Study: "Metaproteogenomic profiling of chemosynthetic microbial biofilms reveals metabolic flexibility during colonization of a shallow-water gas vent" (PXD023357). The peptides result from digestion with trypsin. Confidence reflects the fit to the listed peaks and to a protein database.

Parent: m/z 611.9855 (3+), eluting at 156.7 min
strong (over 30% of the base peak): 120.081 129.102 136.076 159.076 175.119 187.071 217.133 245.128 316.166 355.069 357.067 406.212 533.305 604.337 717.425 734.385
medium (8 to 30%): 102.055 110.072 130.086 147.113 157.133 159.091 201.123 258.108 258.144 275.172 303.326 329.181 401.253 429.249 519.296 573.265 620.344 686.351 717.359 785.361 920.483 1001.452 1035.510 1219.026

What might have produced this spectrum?
DAAPFAILDSINTVMQK, very strong, 99%

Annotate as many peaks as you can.
imm. F at 120.081, y1-H2O at 129.102, y1-NH3 at 130.086, y1 at 147.113, a2 at 159.076, b2 at 187.071, b3 at 258.108, y2-NH3 at 258.144, y2 at 275.172, int. APF at 316.166, int. INT at 329.181, y3 at 406.212, int. PFAI at 429.249, b6 at 573.265, b7 at 686.351, y8 at 920.483, y9 at 1035.510

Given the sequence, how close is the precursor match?
The mass error is +0.2 ppm, as the calculated m/z is 611.9854.

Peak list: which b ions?
b2, b3, b6 and b7.